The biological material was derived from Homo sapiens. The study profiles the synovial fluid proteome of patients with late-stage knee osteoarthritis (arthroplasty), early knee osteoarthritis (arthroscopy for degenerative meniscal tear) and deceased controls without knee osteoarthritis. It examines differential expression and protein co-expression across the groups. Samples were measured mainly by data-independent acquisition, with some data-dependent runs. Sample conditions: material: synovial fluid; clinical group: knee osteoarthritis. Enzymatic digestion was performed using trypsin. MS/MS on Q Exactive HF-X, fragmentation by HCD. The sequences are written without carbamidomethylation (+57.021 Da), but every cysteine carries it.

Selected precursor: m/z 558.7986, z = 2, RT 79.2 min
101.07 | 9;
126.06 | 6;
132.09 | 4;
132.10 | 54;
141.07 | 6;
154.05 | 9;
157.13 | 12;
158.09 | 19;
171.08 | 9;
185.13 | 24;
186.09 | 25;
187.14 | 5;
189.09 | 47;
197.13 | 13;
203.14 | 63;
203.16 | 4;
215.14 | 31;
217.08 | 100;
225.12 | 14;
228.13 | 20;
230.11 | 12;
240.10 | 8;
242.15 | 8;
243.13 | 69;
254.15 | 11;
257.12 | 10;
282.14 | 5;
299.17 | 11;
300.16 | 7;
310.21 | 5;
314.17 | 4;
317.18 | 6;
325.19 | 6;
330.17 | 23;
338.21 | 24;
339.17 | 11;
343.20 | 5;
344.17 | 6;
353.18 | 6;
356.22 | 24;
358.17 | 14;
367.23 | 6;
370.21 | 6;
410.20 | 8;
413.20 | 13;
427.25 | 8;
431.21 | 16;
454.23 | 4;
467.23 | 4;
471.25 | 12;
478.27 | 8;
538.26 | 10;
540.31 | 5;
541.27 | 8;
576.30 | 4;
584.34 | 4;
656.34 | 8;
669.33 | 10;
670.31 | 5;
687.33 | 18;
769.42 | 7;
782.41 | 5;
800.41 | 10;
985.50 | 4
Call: SELTQQLNAL
Posterior probability: 99%
Modified residues: none
Elemental formula: C47H81N13O18
Calculated monoisotopic mass: 1115.5823 Da
Precursor error: +0.4 ppm
Intensity explained: 76%
Cleavages seen: 7 of 9
Specificity: one end was not made by the enzyme
Order taken from the database: S1-E2
Peak annotations: 132.10 [y(1)+] | 203.14 [y(2)+] | 317.18 [y(3)+] | 217.08 [b(2)+] | 330.17 [b(3)+] | 431.21 [b(4)+] | 687.33 [b(6)+] | 800.41 [b(7)+] | 985.50 [b(9)+] | 185.13 [y(2)-H2O+] | 299.17 [y(3)-H2O+] | 300.16 [y(3)-NH3+] | 769.42 [y(7)-H2O+] | 413.20 [b(4)-H2O+] | 541.27 [b(5)-H2O+] | 669.33 [b(6)-H2O+] | 670.31 [b(6)-NH3+] | 782.41 [b(7)-H2O+] | 189.09 [a(2)+] | 158.09 [internal NA-CO] | 186.09 [internal NA] | 187.14 [internal LT-CO] | 197.13 [internal LT-H2O] | 215.14 [internal LT] | 225.12 [internal EL-H2O] | 228.13 [internal LN] | 230.11 [internal TQ] | 242.15 [internal QL] | 243.13 [internal EL] | 257.12 [internal QQ] | 325.19 [internal LTQ-H2O] | 343.20 [internal LTQ] | 358.17 [internal TQQ] | 370.21 [internal QQL] | 471.25 [internal LTQQ] | 101.07 [immonium Q]